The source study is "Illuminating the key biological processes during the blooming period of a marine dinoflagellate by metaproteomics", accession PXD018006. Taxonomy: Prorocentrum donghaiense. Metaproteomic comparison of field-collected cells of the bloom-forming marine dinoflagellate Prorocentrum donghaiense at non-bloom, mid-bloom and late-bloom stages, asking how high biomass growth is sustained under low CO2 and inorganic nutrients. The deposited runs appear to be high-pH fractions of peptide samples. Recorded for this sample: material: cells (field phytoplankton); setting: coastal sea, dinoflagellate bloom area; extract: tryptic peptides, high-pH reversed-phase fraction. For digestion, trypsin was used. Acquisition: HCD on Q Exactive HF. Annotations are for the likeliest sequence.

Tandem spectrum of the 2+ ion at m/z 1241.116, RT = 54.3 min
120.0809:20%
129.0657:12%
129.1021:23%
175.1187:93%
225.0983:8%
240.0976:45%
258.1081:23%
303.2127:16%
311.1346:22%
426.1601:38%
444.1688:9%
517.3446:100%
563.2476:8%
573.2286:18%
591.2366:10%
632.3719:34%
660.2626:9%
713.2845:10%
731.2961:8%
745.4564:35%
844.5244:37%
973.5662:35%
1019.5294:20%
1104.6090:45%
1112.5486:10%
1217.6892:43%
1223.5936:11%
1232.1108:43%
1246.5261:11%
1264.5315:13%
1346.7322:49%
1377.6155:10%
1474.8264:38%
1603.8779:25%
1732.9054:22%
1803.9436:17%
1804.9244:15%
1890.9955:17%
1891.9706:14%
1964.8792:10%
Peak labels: y1 175.1187 | y2 303.2127 | y4 517.3446 | y5 632.3719 | y6 745.4564 | y7 844.5244 | y8 973.5662 | y9 1104.6090 | y10 1217.6892 | y11 1346.7322 | y12 1474.8264 | y13 1603.8779 | y14 1732.9054 | y15 1803.9436 | y16 1890.9955 | y17^2 1019.5294 | b2 258.1081 | b4 444.1688 | b5 591.2366 | b11 1264.5315 | b12 1377.6155 | b17 1964.8792 | b2-18 240.0976 | b3-18 311.1346 | b4-18 426.1601 | b5-18 573.2286 | b6-18 660.2626 | b7-18 731.2961 | b11-18 1246.5261 | a5 563.2476 | precursor-18^2 1232.1108 | imm(F) 120.0809
Leading candidate: EQADFSAEEKELMEVIDTLKR - 99%
Matched intensity: 90% | Backbone bonds with an ion: 17 of 20 | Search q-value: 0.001 | From protein: Uncharacterized protein (PCOR1329_LOCUS39573, A0ABN9TJQ6) | Protein positions: 117-137